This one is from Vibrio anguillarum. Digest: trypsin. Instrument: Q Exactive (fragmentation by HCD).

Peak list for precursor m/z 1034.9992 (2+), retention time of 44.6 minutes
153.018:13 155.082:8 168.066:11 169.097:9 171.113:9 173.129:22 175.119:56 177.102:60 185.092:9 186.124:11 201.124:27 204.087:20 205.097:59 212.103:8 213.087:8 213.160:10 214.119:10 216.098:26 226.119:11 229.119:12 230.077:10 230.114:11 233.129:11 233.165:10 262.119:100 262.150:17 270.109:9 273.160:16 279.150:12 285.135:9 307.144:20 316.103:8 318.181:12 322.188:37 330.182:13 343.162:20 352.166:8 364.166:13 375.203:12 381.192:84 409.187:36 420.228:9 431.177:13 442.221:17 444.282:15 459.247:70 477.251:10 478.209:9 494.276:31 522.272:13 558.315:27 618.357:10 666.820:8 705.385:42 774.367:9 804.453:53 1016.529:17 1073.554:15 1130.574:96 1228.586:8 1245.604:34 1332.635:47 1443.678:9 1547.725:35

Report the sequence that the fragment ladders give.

Precursor at m/z 1034.9992 and 2+, hence neutral mass 2067.984 Da.

y ladder as read from the C-terminus, with water plus a proton (19.018) as the base:
y1 175.119: +156.101 = R
y2 322.188: +147.069 = F
y3 459.247: +137.059 = H
y4 558.315: +99.068 = V
y5 705.385: +147.070 = F
y6 804.453: +99.068 = V
y8 1016.529: +212.076 = perhaps D + P (order unknown)
y9 1073.554: +57.025 = G
y10 1130.574: +57.020 = G
y11 1245.604: +115.030 = perhaps D
y12 1332.635: +87.031 = S
y14 1547.725: +215.090 = perhaps N + T, or Q + S (order unknown)
Difference between MH+ and the last y ion: 521.27 = a gap that this step does not resolve

b-ion series, N-terminus onward, starting at 1.007 (a proton):
b2 205.097: +204.090 = perhaps F + G (order unknown)
b3 262.119: +57.022 = G
b4 409.187: +147.068 = F
b5 522.272: +113.085 = L/I

So far the sequence reads <204.090>GFL<215.090>S<115.030>GG<212.076>VFVHFR, with masses in place of the unread parts. L = Leu or Ile.

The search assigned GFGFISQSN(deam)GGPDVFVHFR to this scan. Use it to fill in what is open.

204.090 = GF (calculated 204.090)
215.090 = SQ (calculated 215.091)
115.030 = N(deam) (calculated 115.027)
212.076 = PD (calculated 212.080)
The whole peptide comes to 2067.980 Da, against 2067.984 measured.

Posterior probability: 99%
Fragment assignments:
- y1, 175.119
- y2, 322.188
- y3, 459.247
- y4, 558.315
- y5, 705.385
- y6, 804.453
- y8, 1016.529
- y9, 1073.554
- y10, 1130.574
- y11, 1245.604
- y12, 1332.635
- y12++, 666.820
- y14, 1547.725
- y14++, 774.367
- b2, 205.097
- b3, 262.119
- b4, 409.187
- b5, 522.272
- y3-NH3, 442.221
- y11-NH3, 1228.586
- y13-NH3, 1443.678
- a2, 177.102
- a4, 381.192
- a5, 494.276
- int. GP, 155.082
- int. IS-CO, 173.129
- int. PD-CO, 185.092
- int. IS, 201.124
- int. GGP, 212.103
- int. PD, 213.087
- int. SQ, 216.098
- int. N(deam)GG, 230.077
- int. GPD, 270.109
- int. HF, 285.135
- int. GFI, 318.181
- int. FGF, 352.166